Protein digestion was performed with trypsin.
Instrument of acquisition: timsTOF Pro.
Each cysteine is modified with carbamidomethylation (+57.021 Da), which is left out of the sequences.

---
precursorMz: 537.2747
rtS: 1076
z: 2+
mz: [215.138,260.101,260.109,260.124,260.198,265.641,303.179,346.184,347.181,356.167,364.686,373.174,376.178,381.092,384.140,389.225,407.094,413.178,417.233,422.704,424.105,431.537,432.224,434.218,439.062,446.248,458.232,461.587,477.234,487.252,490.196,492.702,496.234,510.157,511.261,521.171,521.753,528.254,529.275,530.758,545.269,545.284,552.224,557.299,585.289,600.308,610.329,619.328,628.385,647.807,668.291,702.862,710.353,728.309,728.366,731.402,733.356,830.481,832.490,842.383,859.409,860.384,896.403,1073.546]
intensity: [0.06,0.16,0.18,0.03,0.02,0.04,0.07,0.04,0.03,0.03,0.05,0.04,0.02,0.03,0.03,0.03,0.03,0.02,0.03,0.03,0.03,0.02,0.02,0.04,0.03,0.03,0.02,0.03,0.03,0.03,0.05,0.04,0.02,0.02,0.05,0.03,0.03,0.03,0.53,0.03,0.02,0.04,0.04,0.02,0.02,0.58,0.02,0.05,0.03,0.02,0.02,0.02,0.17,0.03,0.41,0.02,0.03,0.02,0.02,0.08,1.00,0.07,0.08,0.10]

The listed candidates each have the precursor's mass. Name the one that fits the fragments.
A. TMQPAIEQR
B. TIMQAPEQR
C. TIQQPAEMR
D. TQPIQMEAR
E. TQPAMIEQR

Answer: B, TIMQAPEQR. Number of matched b and y ions: 2 for A, 10 for B, 2 for C, 0 for D and 2 for E.

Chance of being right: 99%
Fragment ions: 215.138 is b2; 303.179 is y2; 346.184 is b3; 364.686 is y6^2; 432.224 is y3; 511.261 is y4-H2O; 528.254 is b5-NH3; 529.275 is y4; 545.269 is b5; 600.308 is y5; 710.353 is y6-H2O; 728.366 is y6; 842.383 is y7-NH3; 859.409 is y7; 1073.546 is p